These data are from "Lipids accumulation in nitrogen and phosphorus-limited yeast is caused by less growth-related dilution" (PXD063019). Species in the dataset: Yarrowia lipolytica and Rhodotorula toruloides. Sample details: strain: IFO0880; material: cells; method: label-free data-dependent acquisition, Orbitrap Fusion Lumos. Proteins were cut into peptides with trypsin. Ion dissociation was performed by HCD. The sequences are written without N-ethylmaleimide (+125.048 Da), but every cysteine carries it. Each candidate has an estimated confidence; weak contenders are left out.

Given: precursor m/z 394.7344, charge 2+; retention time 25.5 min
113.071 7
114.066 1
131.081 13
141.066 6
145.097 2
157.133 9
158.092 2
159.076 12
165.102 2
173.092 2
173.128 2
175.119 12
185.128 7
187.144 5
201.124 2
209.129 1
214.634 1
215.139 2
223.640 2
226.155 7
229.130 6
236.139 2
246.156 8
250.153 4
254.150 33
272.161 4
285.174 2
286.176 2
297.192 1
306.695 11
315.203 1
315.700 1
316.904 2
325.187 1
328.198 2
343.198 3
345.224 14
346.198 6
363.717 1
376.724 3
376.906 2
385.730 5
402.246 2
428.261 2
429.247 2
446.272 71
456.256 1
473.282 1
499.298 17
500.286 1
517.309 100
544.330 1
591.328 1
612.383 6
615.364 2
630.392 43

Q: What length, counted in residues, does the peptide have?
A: Peptide length = 8 residues.

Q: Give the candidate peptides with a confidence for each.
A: GTLATVAR
ID confidence: almost certain
Alternatives: none

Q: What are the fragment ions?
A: 175.119 (y1+), 246.156 (y2+), 345.224 (y3+), 446.272 (y4+), 223.640 (y4++), 517.309 (y5+), 630.392 (y6+), 315.700 (y6++), 159.076 (b2+), 272.161 (b3+), 343.198 (b4+), 158.092 (y1-NH3+), 229.130 (y2-NH3+), 328.198 (y3-NH3+), 428.261 (y4-H2O+), 429.247 (y4-NH3+), 214.634 (y4-H2O++), 499.298 (y5-H2O+), 500.286 (y5-NH3+), 250.153 (y5-H2O++), 612.383 (y6-H2O+), 306.695 (y6-H2O++), 141.066 (b2-H2O+), 254.150 (b3-H2O+), 325.187 (b4-H2O+), 131.081 (a2+), 315.203 (a4+), 385.730 (prec-H2O++), 145.097 (internal AT-CO), 157.133 (internal LA-CO), 173.092 (internal AT), 173.128 (internal TV-CO), 185.128 (internal LA), 187.144 (internal TL-CO), 201.124 (internal TV), 215.139 (internal TL), 286.176 (internal TLA)